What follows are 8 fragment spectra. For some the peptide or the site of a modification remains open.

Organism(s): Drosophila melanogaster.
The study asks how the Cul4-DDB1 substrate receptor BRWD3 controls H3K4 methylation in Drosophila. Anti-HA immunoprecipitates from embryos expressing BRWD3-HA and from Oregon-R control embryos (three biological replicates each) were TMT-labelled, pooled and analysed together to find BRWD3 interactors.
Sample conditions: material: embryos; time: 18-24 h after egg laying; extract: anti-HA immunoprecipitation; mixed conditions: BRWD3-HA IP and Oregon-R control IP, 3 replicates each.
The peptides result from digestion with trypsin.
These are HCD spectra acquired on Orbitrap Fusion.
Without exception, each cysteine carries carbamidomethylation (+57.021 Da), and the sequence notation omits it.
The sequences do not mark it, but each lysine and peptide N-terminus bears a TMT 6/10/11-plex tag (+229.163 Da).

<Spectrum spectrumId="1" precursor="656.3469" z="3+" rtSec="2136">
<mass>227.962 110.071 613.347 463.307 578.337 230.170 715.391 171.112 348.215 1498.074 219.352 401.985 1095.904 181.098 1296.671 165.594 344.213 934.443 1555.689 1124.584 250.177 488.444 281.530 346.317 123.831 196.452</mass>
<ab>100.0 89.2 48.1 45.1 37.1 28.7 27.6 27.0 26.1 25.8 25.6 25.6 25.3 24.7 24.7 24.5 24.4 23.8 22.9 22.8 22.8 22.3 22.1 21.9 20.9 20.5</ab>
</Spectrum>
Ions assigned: 463.307 y2 +SK | 578.337 y3 +D | 715.391 y4 +H | 344.213 b1 +N | 613.347 b4 +TPA | 1124.584 b9 | 110.071 Imm-H | 230.170 cleaved tag
Putative peptide: NTPAPTPTDQHDSK (90%)
Backbone bonds with an ion: 6 of 13
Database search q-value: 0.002
Species: Drosophila melanogaster

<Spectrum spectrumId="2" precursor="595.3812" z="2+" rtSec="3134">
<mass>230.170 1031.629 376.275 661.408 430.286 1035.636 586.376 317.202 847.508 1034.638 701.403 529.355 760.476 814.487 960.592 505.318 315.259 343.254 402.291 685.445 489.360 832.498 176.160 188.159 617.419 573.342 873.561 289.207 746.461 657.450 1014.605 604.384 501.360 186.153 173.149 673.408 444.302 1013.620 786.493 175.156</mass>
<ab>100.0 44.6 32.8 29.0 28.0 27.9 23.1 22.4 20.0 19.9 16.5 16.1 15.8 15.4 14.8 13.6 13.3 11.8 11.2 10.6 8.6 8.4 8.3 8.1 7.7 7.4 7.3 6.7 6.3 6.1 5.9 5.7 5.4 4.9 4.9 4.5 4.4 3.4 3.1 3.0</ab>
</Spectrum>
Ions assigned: 376.275 y1 +K | 604.384 y3 +LD | 661.408 y4 +G | 760.476 y5 +V | 847.508 y6 +S | 343.254 b1 +I | 430.286 b2 +S | 529.355 b3 +V | 586.376 b4 +G | 814.487 b6 +LD | 315.259 a1 | 402.291 a2 | 501.360 a3 | 786.493 a6 | 230.170 cleaved tag
Putative peptide: ISVGLDK (65%)

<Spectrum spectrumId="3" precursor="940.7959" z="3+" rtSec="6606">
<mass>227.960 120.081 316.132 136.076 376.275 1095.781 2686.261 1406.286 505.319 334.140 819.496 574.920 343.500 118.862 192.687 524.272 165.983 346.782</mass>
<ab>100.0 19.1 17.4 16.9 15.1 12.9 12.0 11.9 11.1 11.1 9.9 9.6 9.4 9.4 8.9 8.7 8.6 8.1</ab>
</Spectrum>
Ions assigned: no ion series assigned
Putative peptide: no confident match

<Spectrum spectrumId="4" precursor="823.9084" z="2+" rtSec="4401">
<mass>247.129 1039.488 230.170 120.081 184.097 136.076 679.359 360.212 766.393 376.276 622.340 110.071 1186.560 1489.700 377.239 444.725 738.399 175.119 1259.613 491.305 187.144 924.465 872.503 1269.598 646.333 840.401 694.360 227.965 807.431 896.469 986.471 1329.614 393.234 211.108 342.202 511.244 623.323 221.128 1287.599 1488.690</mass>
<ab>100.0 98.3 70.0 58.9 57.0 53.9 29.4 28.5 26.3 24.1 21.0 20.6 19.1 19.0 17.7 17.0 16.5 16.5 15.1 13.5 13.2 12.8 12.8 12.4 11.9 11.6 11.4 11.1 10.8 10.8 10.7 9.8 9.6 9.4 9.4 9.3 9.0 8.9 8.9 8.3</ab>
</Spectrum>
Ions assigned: no ion series assigned
Putative peptide: unassigned

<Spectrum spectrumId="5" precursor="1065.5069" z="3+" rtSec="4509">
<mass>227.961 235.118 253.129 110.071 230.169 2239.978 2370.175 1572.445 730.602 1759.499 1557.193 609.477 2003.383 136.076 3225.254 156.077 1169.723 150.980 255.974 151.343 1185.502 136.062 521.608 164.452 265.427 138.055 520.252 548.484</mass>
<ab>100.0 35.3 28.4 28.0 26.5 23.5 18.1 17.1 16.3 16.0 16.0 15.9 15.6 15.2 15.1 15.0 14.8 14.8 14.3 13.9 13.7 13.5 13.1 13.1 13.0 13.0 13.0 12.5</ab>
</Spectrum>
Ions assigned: no ion series assigned
Putative peptide: no peptide assigned

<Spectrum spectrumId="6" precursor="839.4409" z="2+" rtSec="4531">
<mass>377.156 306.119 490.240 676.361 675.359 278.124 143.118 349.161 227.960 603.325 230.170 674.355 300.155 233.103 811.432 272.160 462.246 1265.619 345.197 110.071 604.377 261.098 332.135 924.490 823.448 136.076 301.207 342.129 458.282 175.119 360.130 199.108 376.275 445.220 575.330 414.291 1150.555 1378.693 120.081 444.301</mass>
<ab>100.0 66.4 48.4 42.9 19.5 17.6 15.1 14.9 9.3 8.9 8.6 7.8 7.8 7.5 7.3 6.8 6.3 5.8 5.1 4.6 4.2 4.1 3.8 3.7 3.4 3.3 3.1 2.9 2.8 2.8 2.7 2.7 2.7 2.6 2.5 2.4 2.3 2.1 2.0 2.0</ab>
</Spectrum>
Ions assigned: 175.119 y1 +R | 1150.555 y9 | 823.448 b6-H2O | 120.081 Imm-F | 230.170 cleaved tag
Putative peptide: NIAPDTFELLCR (35%)

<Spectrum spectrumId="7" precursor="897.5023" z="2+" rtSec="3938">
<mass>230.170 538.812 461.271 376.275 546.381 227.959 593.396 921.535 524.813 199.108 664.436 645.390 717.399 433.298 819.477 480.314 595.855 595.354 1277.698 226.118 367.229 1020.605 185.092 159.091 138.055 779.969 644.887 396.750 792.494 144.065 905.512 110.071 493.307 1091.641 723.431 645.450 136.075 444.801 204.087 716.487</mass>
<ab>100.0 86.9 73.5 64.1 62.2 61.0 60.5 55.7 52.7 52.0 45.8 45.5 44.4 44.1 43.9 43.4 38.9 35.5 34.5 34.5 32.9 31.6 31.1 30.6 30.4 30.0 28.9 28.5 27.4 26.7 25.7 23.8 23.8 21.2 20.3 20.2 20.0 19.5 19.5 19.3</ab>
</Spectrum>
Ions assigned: no ion series assigned
Putative peptide: not identified

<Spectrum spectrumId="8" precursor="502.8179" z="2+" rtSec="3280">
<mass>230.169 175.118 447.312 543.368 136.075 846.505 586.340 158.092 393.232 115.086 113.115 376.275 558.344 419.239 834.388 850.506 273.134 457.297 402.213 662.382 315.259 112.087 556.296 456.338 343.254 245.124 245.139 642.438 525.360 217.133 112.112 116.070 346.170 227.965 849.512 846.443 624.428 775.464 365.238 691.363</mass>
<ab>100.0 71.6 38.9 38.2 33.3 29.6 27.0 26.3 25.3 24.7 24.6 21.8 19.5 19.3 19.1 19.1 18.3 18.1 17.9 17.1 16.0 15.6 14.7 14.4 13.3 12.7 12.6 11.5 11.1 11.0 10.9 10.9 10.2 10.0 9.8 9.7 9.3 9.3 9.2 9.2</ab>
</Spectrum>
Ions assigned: 175.118 y1 +R | 662.382 y6 | 343.254 b1 +L | 456.338 b2 +L | 543.368 b3 +S | 642.438 b4 +V | 158.092 y1-NH3 | 245.124 y2-NH3 | 346.170 y3-NH3 | 525.360 b3-H2O | 624.428 b4-H2O | 315.259 a1 | 112.087 Imm-R-NH3 | 230.169 cleaved tag
Putative peptide: LLSVTSR (80%)